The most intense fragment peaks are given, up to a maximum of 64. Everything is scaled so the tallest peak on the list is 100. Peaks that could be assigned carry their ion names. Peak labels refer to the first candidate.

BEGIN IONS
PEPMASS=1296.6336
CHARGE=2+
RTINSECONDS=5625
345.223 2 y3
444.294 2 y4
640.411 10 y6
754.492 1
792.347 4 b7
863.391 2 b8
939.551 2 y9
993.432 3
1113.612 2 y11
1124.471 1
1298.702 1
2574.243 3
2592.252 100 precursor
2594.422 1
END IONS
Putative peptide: NSFSQDIAEMGLDASSGELPVVGIR (90%)
Chemical formula: C110H178N30O40S | Monoisotopic mass: 2591.2537 Da | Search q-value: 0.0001 | Observed mass: 2591.253 Da | Order not shown by the fragments: N1-I7, E9-A14, G17-L19, P20-V21, G23-R25

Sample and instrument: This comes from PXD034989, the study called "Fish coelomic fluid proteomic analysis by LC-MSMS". Cleavage enzyme: trypsin. The instrument in this experiment was timsTOF Pro.